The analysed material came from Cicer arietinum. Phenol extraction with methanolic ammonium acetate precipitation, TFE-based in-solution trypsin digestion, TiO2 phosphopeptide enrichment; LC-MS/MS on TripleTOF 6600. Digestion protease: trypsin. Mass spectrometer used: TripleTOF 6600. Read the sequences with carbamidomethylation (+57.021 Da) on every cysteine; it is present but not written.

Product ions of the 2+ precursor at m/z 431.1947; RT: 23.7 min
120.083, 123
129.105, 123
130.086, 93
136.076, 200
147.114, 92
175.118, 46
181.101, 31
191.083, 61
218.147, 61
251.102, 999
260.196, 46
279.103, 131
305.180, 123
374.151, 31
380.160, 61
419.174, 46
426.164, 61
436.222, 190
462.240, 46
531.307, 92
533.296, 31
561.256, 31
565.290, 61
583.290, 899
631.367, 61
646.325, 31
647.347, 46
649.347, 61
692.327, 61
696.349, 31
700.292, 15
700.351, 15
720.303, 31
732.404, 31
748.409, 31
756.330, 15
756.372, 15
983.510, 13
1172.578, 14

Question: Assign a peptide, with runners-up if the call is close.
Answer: DYFMSAK
Match probability: 0.98

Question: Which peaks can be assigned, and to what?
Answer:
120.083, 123 imm(F)
129.105, 123 none
130.086, 93 y1-NH3
136.076, 200 imm(Y)
147.114, 92 y1
175.118, 46 none
181.101, 31 none
191.083, 61 none
218.147, 61 y2
251.102, 999 a2
260.196, 46 none
279.103, 131 none
305.180, 123 y3
374.151, 31 none
380.160, 61 none
419.174, 46 none
426.164, 61 b3
436.222, 190 y4
462.240, 46 none
531.307, 92 none
533.296, 31 none
561.256, 31 none
565.290, 61 none
583.290, 899 y5
631.367, 61 none
646.325, 31 none
647.347, 46 none
649.347, 61 none
692.327, 61 none
696.349, 31 none
700.292, 15 none
700.351, 15 none
720.303, 31 none
732.404, 31 none
748.409, 31 none
756.330, 15 none
756.372, 15 none
983.510, 13 none
1172.578, 14 none

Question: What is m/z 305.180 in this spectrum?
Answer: You are looking at y3 at m/z 305.180, which corresponds to the last 3 residues (SAK), charge 1+.